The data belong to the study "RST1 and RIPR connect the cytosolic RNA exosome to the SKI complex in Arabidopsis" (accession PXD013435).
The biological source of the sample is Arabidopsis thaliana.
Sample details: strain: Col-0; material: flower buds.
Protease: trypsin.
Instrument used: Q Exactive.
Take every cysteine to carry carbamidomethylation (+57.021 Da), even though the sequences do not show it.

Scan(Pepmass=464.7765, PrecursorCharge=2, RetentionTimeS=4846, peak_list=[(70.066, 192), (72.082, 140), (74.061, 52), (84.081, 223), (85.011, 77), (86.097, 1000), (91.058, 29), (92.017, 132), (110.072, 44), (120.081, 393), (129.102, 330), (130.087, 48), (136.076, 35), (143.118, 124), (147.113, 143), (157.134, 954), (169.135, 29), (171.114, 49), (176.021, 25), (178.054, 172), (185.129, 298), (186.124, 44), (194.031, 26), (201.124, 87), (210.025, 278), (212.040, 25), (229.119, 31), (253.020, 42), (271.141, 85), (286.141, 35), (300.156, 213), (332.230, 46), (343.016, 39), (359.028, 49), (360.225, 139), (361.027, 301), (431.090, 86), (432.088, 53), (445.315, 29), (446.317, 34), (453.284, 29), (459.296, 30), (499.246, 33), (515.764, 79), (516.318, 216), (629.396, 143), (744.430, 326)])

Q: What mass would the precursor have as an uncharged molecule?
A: It comes to 927.538 Da, via (m/z − 1.00728) × 2.

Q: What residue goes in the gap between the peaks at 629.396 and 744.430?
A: The interval measures 115.034 and matches aspartate (D), residue mass 115.027.

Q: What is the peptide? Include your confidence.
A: {"ALDLGVNVK": 0.99}

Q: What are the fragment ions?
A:
  72.082 imm(V)
  84.081 imm(K-NH3)
  86.097 imm(L/I)
  129.102 y1-H2O
  130.087 y1-NH3
  143.118 internal LG-CO
  147.113 y1
  157.134 a2
  171.114 internal LG
  185.129 b2
  201.124 internal LD-CO
  229.119 internal LD
  271.141 internal GVN
  286.141 internal DLG
  300.156 b3
  360.225 y3
  459.296 y4
  516.318 y5
  629.396 y6
  744.430 y7